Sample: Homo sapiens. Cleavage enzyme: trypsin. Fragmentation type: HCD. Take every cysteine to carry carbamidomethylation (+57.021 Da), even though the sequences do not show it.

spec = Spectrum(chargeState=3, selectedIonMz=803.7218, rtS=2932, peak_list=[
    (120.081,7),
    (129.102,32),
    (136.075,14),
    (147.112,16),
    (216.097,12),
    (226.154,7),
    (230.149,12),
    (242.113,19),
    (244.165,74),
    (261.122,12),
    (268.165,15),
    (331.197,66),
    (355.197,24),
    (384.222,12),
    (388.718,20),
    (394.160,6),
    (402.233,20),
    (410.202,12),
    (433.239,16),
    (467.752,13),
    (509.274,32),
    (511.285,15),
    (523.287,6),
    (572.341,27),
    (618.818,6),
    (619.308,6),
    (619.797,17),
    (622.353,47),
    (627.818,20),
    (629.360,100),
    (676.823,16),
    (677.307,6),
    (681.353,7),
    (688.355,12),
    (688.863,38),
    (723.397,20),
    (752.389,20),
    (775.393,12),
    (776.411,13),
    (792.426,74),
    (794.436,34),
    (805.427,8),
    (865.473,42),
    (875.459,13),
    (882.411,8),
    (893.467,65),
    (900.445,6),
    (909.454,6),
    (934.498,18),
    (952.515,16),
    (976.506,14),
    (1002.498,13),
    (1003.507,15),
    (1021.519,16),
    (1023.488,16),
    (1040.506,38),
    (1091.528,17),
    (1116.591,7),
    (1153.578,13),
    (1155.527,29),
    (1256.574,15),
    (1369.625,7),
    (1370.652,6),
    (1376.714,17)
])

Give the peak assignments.
m/z 129.102: y1-H2O
m/z 136.075: Y immonium
m/z 147.112: y1
m/z 216.097: int(NT)
m/z 226.154: y2-H2O
m/z 242.113: int(PGS)
m/z 244.165: y2
m/z 268.165: b3
m/z 331.197: y3
m/z 355.197: b4
m/z 384.222: y4-H2O
m/z 402.233: y4
m/z 410.202: int(PGSPA)
m/z 511.285: int(PAVTAA)
m/z 523.287: b6
m/z 572.341: y6
m/z 619.797: y12-H2O^2
m/z 622.353: b7
m/z 629.360: y7
m/z 677.307: y13-NH3^2
m/z 723.397: b8
m/z 775.393: y8-NH3
m/z 792.426: y8
m/z 794.436: b9
m/z 865.473: b10
m/z 875.459: y9-H2O
m/z 893.467: y9
m/z 934.498: b11-H2O
m/z 952.515: b11
m/z 976.506: y10-CH4SO
m/z 1021.519: b12-H2O
m/z 1023.488: y10-NH3
m/z 1040.506: y10
m/z 1091.528: y11-CH4SO
m/z 1153.578: b13
m/z 1155.527: y11
m/z 1256.574: y12

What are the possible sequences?
1. IPGSPAVTAASSNTDM(+15.99)TYGGLASPK (0.98)

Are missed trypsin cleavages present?
No, none.